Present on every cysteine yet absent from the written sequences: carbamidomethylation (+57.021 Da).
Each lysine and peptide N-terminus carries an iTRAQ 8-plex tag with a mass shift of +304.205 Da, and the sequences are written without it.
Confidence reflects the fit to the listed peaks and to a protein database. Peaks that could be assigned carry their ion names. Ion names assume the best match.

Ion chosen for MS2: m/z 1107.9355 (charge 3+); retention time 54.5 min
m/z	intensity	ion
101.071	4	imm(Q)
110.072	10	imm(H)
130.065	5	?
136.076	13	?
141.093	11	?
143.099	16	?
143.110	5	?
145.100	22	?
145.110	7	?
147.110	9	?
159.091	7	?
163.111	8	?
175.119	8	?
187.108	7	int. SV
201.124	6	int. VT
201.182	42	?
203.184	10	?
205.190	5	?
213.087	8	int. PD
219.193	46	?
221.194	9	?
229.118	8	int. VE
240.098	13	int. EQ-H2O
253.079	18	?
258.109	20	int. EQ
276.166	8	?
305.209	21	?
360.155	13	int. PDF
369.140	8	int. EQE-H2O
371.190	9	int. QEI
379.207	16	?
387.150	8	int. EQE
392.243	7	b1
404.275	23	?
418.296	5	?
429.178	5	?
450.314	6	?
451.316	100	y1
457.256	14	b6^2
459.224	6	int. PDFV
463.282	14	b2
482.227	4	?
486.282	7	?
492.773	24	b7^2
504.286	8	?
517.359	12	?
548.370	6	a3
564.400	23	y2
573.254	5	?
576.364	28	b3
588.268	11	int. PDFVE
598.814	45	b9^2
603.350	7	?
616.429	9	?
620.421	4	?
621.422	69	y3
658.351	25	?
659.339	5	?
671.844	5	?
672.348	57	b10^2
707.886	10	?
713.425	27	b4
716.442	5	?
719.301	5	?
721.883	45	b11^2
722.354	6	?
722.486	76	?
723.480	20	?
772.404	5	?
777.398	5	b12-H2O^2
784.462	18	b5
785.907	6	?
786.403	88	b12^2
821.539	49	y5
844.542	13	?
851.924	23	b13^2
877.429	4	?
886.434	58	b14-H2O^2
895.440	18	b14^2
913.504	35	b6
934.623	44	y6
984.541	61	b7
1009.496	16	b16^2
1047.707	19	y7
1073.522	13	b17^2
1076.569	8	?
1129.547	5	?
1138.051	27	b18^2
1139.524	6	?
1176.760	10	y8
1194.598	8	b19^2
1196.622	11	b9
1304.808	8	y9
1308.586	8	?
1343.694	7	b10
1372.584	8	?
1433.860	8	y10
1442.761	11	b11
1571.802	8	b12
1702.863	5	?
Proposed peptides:
1) SAIHAEAPDFVEMSVEQEILVTGIK (prob. 99%)
Mods: only the fixed ones
Precursor mass error: +1.8 ppm
Intensity explained: 65%

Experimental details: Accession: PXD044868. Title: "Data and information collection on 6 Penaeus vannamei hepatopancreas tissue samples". The analysed material came from Penaeus vannamei. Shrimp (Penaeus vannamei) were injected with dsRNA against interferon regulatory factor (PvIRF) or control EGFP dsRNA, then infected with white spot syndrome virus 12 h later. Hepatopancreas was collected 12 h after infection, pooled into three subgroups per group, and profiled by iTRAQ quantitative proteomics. Sample conditions: material: hepatopancreas; treatment: white spot syndrome virus infection; time: 12 h post infection. The enzyme used for digestion was trypsin. Note that the instrument was Q Exactive HF.